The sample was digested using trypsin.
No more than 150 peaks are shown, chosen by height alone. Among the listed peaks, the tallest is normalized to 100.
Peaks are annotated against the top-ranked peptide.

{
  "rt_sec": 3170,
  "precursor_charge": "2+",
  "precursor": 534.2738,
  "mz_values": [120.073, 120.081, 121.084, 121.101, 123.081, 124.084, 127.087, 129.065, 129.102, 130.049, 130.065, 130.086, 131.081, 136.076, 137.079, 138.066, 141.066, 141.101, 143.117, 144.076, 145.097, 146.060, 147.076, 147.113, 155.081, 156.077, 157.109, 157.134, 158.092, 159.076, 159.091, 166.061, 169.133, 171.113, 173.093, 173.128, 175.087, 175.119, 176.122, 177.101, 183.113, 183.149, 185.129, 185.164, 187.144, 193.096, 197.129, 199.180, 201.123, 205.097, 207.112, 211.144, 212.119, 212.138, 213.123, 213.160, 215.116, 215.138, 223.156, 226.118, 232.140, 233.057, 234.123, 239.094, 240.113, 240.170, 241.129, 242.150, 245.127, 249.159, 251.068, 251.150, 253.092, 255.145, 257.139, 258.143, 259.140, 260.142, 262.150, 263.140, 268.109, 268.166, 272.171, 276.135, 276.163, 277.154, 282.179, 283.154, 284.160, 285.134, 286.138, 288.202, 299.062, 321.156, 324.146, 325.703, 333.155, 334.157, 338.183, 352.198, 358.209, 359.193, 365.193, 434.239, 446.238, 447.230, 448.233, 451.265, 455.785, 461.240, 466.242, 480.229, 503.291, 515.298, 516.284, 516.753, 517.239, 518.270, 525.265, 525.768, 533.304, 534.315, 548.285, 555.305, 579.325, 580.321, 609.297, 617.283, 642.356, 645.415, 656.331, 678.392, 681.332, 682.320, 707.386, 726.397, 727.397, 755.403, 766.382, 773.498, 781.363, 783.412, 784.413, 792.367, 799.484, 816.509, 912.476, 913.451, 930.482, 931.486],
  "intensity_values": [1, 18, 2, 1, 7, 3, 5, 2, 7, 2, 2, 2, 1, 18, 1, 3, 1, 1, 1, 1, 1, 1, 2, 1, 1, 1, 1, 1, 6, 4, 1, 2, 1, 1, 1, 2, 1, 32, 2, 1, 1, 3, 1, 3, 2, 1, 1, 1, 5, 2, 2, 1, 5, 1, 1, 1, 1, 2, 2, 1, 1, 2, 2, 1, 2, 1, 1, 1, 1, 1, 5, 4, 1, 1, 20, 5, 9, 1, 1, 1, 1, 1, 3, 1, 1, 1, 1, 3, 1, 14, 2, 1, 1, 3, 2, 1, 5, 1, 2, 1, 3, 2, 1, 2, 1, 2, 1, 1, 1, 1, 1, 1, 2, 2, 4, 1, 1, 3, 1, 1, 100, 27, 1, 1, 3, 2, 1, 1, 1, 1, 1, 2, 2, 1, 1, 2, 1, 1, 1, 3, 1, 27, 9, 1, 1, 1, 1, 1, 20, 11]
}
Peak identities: 120.08 = immonium F | 121.08 = immonium F isotope | 136.08 = immonium Y | 137.08 = immonium Y isotope | 157.11 = y1-H2O | 158.09 = y1-NH3 | 175.12 = y1 | 176.12 = y1 isotope | 177.10 = internal-FG-CO | 205.10 = internal-FG | 242.15 = internal-QL | 249.16 = internal-LY-CO | 257.14 = a2 | 258.14 = a2 isotope | 276.14 = internal-FQ | 277.15 = internal-LY | 285.13 = b2 | 286.14 = b2 isotope | 321.16 = y2-NH3 | 324.15 = b3-H2O | 333.16 = internal-GFQ | 334.16 = internal-GFQ isotope | 338.18 = y2 | 434.24 = y3-NH3 | 446.24 = internal-GFQL | 451.27 = y3 | 525.27 = precursor-H2O(2+) | 525.77 = precursor-NH3(2+) | 579.33 = y4 | 617.28 = b5 | 726.40 = y5 | 727.40 = y5 isotope | 766.38 = y6-NH3 | 783.41 = y6 | 784.41 = y6 isotope | 913.45 = y7-NH3 | 930.48 = y7 | 931.49 = y7 isotope
Candidates:
  HFGFQLYR 99%
Mods: none
Molecular formula: C52H70N14O11
Measured neutral mass: 1066.533 Da
Order taken from the database: none
Probable co-eluting peptide: TLHNLVIQYASQGR (3+), giving 215.14 = b2 | 232.14 = y2 | 352.20 = b3 | 447.23 = y4 | 466.24 = b4 | 518.27 = y5 | 678.39 = b6 | 681.33 = y6